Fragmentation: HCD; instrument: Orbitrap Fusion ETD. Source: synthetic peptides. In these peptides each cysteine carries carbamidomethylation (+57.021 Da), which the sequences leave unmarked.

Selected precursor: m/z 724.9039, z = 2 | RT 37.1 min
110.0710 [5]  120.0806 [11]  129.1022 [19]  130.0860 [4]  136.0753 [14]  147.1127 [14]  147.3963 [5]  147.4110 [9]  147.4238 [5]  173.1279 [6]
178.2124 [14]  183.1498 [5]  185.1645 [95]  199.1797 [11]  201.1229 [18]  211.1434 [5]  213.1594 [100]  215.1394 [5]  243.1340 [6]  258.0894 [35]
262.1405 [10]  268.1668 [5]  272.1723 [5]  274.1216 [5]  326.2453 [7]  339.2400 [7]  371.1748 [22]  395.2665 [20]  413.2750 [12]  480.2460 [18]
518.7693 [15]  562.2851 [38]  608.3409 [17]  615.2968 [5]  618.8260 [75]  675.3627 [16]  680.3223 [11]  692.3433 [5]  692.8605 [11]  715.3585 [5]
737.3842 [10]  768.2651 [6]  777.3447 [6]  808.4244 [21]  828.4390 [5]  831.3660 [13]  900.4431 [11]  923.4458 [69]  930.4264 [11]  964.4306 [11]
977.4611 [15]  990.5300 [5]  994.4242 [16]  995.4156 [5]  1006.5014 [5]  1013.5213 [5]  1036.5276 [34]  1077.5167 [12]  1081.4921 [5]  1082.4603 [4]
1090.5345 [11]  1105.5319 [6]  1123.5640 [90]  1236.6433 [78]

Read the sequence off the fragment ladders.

Precursor at m/z 724.9039 and 2+, hence neutral mass 1447.793 Da.

Stepping through the y ions from the C-terminus, beginning from water plus a proton (19.018):
y1 147.1127: +128.0949 = K
y2 262.1405: +115.0278 = D
y4 480.2460: +218.1055 = possibly A + F
y5 608.3409: +128.0949 = K
y6 737.3842: +129.0433 = E
y7 808.4244: +71.0402 = A
y8 923.4458: +115.0214 = D
y9 1036.5276: +113.0818 = L/I
y10 1123.5640: +87.0364 = S
y11 1236.6433: +113.0793 = L/I
Final y -> MH+: 212.16 = possibly L/I + V

b series, N-terminal residue first, counted from a proton (1.007):
b2 213.1594: +212.1521 = possibly L/I + V
b3 326.2453: +113.0859 = L/I
b4 413.2750: +87.0297 = S

So far the sequence reads <gap 212.1521>LSLDAEK<gap 218.1055>DK, with masses in place of the unread parts. L = Leu or Ile.

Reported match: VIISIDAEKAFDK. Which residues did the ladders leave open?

212.1521 = VI (calculated 212.152)
218.1055 = AF (calculated 218.106)
Whole peptide: calculated 1447.792 Da, measured 1447.793.

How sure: 0.99
Labelled peaks: 120.0806 [imm. F], 129.1022 [y1-H2O], 130.0860 [y1-NH3], 147.1127 [y1], 173.1279 [internal IS-CO], 185.1645 [a2], 201.1229 [internal IS], 213.1594 [b2], 262.1405 [y2], 326.2453 [b3], 395.2665 [b4-H2O], 413.2750 [b4], 480.2460 [y4], 518.7693 [y9²⁺], 562.2851 [y10²⁺], 608.3409 [y5], 618.8260 [y11²⁺], 675.3627 [y12²⁺], 737.3842 [y6], 808.4244 [y7], 923.4458 [y8], 1036.5276 [y9], 1123.5640 [y10], 1236.6433 [y11]